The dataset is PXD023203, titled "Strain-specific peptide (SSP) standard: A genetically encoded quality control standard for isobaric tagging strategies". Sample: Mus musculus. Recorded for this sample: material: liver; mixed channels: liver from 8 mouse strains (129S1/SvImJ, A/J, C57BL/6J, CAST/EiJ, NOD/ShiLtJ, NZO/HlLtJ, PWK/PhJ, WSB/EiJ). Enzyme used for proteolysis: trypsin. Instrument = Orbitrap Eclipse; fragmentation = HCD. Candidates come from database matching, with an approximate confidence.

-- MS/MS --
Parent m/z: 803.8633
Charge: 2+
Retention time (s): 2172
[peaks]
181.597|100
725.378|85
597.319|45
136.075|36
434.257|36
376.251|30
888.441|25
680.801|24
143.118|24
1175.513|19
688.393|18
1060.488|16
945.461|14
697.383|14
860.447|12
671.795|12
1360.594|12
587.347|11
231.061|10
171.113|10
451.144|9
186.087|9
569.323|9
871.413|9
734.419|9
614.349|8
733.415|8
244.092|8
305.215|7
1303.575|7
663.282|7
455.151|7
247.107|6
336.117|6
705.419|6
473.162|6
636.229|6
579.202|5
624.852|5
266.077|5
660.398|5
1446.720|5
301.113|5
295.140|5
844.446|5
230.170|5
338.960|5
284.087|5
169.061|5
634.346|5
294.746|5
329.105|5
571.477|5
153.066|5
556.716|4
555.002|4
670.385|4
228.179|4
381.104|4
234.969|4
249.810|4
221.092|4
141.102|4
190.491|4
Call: [+304.2071]-EYQYGDDQGID
P(correct): 99%
Chemical formula: C63[13C]7H100N14[15N]2O27 | Monoisotopic mass: 1605.7119 Da | Share of listed intensity explained: 54% | Bond coverage: 9 of 10 | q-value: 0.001 | From protein: Calponin-3 (Cnn3, Q9DAW9) | Precursor neutral mass: 1605.712 Da | Residues the ladder does not order: I10-D11
Fragment ions:
  136.075 Imm-Y
  143.118 internal GI-CO
  171.113 internal GI
  186.087 internal QG
  221.092 internal YG
  231.061 internal DD
  244.092 internal DQ
  301.113 internal DQG
  305.215 whole tag
  336.117 internal YGD
  434.257 b1
  451.144 internal YGDD
  569.323 a2
  597.319 b2
  697.383 a3
  725.378 b3
  860.447 a4
  871.413 b4-NH3
  888.441 b4
  945.461 b5
  1060.488 b6
  1175.513 b7
  1303.575 b8
  1360.594 b9